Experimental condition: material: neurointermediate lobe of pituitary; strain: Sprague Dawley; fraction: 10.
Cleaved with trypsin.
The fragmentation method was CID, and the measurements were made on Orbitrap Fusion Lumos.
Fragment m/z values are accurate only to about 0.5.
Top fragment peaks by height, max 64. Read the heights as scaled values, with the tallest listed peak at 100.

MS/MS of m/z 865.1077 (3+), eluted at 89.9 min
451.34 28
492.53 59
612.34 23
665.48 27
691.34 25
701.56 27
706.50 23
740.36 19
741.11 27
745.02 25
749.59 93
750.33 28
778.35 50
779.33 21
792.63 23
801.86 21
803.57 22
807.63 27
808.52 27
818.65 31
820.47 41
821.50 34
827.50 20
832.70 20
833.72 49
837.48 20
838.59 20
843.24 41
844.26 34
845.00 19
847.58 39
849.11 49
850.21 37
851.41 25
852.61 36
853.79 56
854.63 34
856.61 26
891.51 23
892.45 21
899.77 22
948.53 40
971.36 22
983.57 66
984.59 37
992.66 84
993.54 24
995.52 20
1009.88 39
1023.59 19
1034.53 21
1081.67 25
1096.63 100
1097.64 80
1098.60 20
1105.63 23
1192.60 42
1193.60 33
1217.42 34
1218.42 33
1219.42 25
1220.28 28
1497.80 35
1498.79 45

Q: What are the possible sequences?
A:
#1 [TMTpro]-C[Carbamidomethyl]LQNYIPAHSLTLSC[Carbamidomethyl]PVC[Carbamidomethyl]R (very high)

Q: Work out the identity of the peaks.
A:
665.48 → y11^2
691.34 → y5
701.56 → b9^2
706.50 → b3
740.36 → y13-H2O^2
745.02 → b10^2
749.59 → y13^2
778.35 → y6
779.33 → y6+i
792.63 → b11-H2O^2
801.86 → b11^2
820.47 → b4
891.51 → y7
899.77 → b13-H2O^2
983.57 → b5
984.59 → b5+i
992.66 → y8
993.54 → y8+i
1096.63 → b6
1097.64 → b6+i
1105.63 → y9
1192.60 → y10
1497.80 → y13

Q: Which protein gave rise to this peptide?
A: Tripartite motif-containing protein 2 (Trim2, D3ZQG6), residues 46 to 64.

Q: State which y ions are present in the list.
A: y5, y6, y7, y8, y9, y10, y11 and y13.

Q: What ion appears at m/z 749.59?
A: The signal at m/z 749.59 is annotated y13^2: the last 13 residues (PAHSLTLSCPVCR), charge 2+.